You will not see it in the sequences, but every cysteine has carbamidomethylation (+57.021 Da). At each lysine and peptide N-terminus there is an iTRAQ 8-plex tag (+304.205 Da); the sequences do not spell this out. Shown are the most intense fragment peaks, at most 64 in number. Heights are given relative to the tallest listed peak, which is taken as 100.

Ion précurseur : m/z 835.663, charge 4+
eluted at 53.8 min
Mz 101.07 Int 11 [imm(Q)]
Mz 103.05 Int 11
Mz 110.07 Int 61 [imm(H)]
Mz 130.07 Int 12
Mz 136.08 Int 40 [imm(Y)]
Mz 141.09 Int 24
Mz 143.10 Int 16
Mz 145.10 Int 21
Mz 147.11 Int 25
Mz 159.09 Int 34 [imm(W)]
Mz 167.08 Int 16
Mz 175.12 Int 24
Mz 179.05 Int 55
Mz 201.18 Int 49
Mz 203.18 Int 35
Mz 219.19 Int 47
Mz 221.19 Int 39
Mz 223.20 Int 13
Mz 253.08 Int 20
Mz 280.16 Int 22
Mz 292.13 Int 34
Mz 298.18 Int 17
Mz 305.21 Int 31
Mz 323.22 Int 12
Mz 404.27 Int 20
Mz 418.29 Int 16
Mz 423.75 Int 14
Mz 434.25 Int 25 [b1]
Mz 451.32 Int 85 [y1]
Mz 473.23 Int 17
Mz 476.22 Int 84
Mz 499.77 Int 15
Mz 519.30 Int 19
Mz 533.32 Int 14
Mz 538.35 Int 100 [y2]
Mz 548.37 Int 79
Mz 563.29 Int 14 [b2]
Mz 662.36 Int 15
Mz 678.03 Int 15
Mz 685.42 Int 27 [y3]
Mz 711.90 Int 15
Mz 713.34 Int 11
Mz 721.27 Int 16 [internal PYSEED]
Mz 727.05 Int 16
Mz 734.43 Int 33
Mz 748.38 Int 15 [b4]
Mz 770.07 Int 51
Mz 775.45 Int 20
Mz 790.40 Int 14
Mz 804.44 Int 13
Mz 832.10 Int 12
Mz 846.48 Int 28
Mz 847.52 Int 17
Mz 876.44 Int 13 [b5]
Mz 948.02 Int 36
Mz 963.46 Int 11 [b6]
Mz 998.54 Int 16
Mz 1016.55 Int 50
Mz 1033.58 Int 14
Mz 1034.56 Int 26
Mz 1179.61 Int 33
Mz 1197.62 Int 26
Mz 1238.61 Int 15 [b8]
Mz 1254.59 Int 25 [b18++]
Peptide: EEGQQSFQWIIHPYSEEDFFSK
Est. probability: 90%
Could also be: n/a
Modifications: only the fixed ones; Formula: C140[13C]14H219N35[15N]2O46; Calculated monoisotopic mass: 3338.6345 Da; Explained intensity: 28%; Protein: Bifunctional lysine-specific demethylase and histidyl-hydroxylase (C7M84_022073, A0A423U7N9); Residues whose order the peaks leave open: G3-Q4, F7-Q8, W9-D18

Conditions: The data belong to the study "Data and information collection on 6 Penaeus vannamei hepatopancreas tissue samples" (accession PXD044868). Taxon: Penaeus vannamei. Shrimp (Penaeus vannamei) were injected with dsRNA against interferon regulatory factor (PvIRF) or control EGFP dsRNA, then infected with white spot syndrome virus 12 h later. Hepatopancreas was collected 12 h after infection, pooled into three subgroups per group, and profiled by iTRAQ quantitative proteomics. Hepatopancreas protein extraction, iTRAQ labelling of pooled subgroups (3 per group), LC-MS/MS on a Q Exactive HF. Experimental condition: material: hepatopancreas; treatment: white spot syndrome virus infection; time: 12 h post infection. Protease used: trypsin. Measured on Q Exactive HF.